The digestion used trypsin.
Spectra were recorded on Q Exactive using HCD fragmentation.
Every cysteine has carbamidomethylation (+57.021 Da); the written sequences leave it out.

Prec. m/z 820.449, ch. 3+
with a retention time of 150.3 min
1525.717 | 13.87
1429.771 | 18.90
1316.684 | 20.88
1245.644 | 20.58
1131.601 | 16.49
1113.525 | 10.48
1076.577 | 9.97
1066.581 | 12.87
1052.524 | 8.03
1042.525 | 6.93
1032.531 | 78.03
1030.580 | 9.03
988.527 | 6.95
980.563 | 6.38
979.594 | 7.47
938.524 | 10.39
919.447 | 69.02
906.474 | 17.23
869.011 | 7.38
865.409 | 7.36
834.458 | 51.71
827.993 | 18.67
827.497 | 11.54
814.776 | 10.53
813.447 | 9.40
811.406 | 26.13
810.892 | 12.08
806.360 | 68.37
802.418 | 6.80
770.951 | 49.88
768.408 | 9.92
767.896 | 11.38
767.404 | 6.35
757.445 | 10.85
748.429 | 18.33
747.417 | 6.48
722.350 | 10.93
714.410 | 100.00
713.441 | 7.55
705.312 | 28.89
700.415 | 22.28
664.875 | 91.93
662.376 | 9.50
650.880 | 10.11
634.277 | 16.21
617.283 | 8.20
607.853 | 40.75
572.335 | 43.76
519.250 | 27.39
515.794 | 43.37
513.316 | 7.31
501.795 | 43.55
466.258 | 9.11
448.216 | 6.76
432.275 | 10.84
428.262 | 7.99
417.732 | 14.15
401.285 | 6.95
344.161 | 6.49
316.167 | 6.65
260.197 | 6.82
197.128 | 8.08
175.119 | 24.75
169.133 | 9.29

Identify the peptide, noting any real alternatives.
AVATRPTHPVLANVLLTADAGTDR
Estimated confidence: high

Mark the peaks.
175.119	y1
448.216	y4
519.250	y5
634.277	y6
705.312	y7
806.360	y8
919.447	y9
1032.531	y10
1131.601	y11
1245.644	y12
1316.684	y13
1429.771	y14
813.447	y16^2
834.458	b8
417.732	b8^2
466.258	b9^2
1030.580	b10
515.794	b10^2
572.335	b11^2
607.853	b12^2
664.875	b13^2
714.410	b14^2
770.951	b15^2
827.497	b16^2
869.011	b17-18^2
814.776	p-17^3
169.133	internal PV-28
197.128	internal PV
428.262	internal VATR
827.993	b16^2 iso1